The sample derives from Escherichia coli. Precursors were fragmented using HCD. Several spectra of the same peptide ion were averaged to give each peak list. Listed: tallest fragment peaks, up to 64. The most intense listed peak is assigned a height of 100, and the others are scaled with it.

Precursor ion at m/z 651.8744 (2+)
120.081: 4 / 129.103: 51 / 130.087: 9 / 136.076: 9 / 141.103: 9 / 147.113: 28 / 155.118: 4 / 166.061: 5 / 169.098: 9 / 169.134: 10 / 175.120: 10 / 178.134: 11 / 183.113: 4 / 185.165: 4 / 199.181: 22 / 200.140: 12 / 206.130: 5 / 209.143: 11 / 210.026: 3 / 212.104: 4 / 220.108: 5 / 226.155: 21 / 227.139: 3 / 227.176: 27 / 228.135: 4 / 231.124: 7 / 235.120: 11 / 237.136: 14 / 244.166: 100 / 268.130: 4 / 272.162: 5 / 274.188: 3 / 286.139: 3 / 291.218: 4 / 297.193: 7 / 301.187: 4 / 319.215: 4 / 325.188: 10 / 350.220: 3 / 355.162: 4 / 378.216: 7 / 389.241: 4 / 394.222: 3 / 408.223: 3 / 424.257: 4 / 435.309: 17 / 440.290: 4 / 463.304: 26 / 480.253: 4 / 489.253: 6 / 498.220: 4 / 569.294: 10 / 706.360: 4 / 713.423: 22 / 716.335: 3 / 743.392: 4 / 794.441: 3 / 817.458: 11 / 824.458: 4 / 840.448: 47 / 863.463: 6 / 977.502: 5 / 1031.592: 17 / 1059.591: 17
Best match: LLVHPSTS(fo)PVPK
Chance of being right: 0.45
Alternative assignments: LLVHPS(fo)TSPVPK - 0.40; LLVHPST(fo)SPVPK - 0.15
The doubt is over which residue is modified.
From protein: Periplasmic oligopeptide-binding protein OppA (oppA, P23843)
Protein positions: 184-195
Organism: Escherichia coli
Fragment annotation (best match): 147.113 y1; 244.166 y2; 440.290 y4; 743.392 y7; 840.448 y8; 977.502 y9; 489.253 y9++; 227.176 b2; 463.304 b4; 863.463 b8; 1059.591 b10; 129.103 y1-H2O; 130.087 y1-NH3; 226.155 y2-H2O; 227.139 y2-NH3; 480.253 y9-H2O++; 199.181 a2; 435.309 a4; 1031.592 a10; 209.143 internal VH-CO; 235.120 internal HP; 237.136 internal VH; 268.130 internal PST-H2O; 286.139 internal PST; 350.220 internal LVH; 498.220 internal PSTS(fo)P